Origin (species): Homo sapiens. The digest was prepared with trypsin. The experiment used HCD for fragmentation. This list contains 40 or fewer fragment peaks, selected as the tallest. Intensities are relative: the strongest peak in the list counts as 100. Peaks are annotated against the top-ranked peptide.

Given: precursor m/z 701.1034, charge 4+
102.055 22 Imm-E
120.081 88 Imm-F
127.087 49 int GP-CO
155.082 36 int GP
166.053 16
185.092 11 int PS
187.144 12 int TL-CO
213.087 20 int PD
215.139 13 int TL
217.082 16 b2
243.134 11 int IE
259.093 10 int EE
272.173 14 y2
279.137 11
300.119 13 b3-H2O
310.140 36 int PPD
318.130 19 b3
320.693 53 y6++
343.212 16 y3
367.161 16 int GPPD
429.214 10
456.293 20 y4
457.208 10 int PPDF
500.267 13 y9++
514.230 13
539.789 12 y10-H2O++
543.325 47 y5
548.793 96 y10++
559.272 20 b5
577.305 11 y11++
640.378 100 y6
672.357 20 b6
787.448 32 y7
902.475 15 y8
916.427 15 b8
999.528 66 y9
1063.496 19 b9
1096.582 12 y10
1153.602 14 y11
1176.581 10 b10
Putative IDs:
#1 TDTLQIEDFLEETLGPPDFPSLAPR (prob. 99%)
Mods: none
Calculated mass: 2800.3807 Da
Bonds covered: 17 of 24
Source protein: Chloride intracellular channel protein 3 (CLIC3, O95833)
Taxon: Homo sapiens
Observed mass: 2800.384 Da
Residues whose order the peaks leave open: T1-D2, L4-Q5, E7-D8, E11-L14, P24-R25